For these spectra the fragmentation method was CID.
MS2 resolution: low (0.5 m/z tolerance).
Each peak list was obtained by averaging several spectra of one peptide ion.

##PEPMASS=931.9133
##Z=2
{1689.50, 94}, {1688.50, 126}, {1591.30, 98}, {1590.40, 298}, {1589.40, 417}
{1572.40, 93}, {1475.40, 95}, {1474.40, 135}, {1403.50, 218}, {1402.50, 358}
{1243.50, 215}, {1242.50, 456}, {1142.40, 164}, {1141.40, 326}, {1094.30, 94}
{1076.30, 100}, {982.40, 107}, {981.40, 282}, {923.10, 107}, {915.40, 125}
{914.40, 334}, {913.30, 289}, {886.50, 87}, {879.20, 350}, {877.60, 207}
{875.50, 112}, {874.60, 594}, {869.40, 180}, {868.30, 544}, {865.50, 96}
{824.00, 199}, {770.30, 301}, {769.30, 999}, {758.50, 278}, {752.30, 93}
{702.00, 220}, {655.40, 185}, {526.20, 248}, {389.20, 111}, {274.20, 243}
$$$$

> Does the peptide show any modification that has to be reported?
Yes, the following: carbamidomethylation on C5 and carbamidomethylation on C7.

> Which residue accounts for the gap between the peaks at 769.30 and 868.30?
The observed gap, 99.00, agrees with the residue mass of valine (V), 99.07.

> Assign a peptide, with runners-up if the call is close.
DTMLC(+57.02)TC(+57.02)LVNEHDVR, very strong, 99%

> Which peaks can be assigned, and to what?
274.20 [y2+], 389.20 [y3+], 526.20 [y4+], 655.40 [y5+], 769.30 [y6+], 868.30 [y7+], 981.40 [y8+], 1141.40 [y9+], 1242.50 [y10+], 1402.50 [y11+], 702.00 [y11++], 758.50 [y12++], 824.00 [y13++], 874.60 [y14++], 1094.30 [b9+], 1474.40 [b12+], 1589.40 [b13+], 1688.50 [b14+], 752.30 [y6-NH3+], 865.50 [y14-H2O++], 1076.30 [b9-H2O+], 923.10 [parent-H2O++], 770.30 [y6+ iso1], 869.40 [y7+ iso1], 982.40 [y8+ iso1], 1142.40 [y9+ iso1], 1243.50 [y10+ iso1], 1403.50 [y11+ iso1], 1475.40 [b12+ iso1], 1590.40 [b13+ iso1], 1689.50 [b14+ iso1]